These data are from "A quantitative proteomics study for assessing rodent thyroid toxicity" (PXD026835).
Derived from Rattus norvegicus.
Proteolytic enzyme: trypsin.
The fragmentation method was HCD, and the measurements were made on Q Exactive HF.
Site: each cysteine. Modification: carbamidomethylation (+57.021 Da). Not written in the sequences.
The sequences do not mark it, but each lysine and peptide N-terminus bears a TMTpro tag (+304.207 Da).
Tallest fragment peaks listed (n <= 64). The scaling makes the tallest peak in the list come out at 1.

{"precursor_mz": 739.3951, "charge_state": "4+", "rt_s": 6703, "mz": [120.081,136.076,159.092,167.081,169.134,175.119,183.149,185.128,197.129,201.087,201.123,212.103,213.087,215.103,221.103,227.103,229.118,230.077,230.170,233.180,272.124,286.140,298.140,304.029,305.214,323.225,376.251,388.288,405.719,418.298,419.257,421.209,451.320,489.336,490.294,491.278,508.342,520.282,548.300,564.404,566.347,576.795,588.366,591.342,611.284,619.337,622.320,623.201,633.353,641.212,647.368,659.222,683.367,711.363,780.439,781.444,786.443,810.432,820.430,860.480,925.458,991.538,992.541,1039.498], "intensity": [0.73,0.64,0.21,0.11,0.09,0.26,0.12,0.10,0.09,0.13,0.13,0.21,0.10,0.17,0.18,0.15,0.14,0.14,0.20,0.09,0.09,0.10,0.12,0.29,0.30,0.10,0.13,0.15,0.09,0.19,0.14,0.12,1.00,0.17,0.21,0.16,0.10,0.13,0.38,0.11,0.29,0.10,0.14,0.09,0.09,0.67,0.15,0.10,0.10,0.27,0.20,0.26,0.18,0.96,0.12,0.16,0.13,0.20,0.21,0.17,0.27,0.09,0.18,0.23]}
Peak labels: 136.076 = immonium Y, 272.124 = internal AEA, 286.140 = internal AVD, 305.214 = whole tag, 376.251 = b1, 451.320 = y1, 491.278 = b2, 548.300 = b3, 566.347 = y2, 683.367 = a4, 711.363 = b4, 786.443 = y4-CH4SO, 810.432 = b5, 925.458 = b6, 1039.498 = b7
First choice: ADGYVDNLAEAVDLLLQHM(ox)DK (confidence 0.90)
Formula: C117[13C]14H210N28[15N]4O42S; Theoretical neutral mass: 2953.5352 Da; Error: +5.4 ppm; Explained intensity: 38%; Bond coverage: 9 of 20; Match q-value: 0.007; Measured neutral mass: 2953.551 Da